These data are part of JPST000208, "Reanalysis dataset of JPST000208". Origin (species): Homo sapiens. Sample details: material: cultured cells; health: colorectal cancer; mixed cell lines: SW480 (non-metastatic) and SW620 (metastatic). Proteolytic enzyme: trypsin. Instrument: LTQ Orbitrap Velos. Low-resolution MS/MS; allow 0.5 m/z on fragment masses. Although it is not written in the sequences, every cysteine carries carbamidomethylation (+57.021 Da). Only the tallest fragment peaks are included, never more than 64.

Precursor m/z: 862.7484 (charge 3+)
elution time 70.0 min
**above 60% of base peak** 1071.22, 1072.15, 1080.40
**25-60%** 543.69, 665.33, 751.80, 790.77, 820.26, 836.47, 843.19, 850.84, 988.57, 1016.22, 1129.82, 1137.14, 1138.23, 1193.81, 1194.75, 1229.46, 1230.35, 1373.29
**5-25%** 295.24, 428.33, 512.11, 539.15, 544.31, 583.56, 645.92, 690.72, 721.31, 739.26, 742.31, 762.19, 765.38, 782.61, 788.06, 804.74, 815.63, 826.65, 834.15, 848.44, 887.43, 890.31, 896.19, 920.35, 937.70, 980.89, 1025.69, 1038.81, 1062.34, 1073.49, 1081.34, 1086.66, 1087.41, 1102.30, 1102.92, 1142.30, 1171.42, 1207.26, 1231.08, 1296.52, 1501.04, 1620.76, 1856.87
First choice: KALDQASEEIWNDFREAAEAHR
Confidence in the match: secure, 99%
Modified residues: none | Molecular formula: C111H168N34O38 | Precursor mass error: -1.0 ppm | Intensity explained: 38% | Bonds covered: 11 of 21 | Species: Homo sapiens | Precursor neutral mass: 2585.223 Da | Order not fixed by the main ion series: L3-D4, S7-I10, W11-D13, F14-A18
Labelled peaks: {"b3-H2O or y2-NH3": 295.24, "b4": 428.33, "y4": 512.11, "y13+++ or b5-NH3": 539.15, "b10++ or y9++": 543.69, "y12++": 751.80, "y7-H2O": 765.38, "b21+++": 804.74, "y21+++": 820.26, "y16++": 980.89, "y17++": 1016.22, "y18-H2O++": 1071.22, "y18++": 1080.40, "y9": 1086.66, "b19++": 1102.92, "b20++": 1138.23, "y20++": 1193.81, "y21++": 1229.46}